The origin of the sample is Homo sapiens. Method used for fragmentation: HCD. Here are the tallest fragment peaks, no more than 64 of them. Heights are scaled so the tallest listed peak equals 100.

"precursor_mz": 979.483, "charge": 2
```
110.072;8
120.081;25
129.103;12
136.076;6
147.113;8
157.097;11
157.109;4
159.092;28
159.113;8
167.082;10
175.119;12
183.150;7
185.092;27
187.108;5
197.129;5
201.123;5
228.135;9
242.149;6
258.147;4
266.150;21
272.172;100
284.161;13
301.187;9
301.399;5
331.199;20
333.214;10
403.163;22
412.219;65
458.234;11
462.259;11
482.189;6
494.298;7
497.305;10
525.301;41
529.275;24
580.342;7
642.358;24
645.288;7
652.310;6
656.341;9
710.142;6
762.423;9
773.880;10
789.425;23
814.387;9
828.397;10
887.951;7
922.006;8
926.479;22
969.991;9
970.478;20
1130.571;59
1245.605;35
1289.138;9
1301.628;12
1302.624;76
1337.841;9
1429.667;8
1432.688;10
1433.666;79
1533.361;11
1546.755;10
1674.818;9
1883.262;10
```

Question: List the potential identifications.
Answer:
1. PSVQLMGN[Deamidated]GFHFLAGEPR	99%

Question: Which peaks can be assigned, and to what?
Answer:
175.119  y(1)
272.172  y(2)
458.234  y(4)
529.275  y(5)
642.358  y(6)
789.425  y(7)
926.479  y(8)
1130.571  y(10)
1245.605  y(11)
1302.624  y(12)
1433.666  y(13)
1546.755  y(14)
773.880  y(14)++
1674.818  y(15)
185.092  b(2)
284.161  b(3)
412.219  b(4)
525.301  b(5)
656.341  b(6)
828.397  b(8)
157.109  y(1)-H2O
167.082  b(2)-H2O
266.150  b(3)-H2O
157.097  a(2)
497.305  a(5)
970.478  precursor-H2O++
159.113  internal SV-CO
187.108  internal SV
228.135  internal VQ
242.149  internal QL
110.072  imm(H)
120.081  imm(F)

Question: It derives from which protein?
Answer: Complement component C6 (C6, P13671), residues 188 to 205.

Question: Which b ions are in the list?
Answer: b2, b3, b4, b5, b6 and b8.

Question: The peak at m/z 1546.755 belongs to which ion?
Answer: The peak at m/z 1546.755 is the ion y(14), which here means the last 14 residues (LMGNGFHFLAGEPR), charge 1+.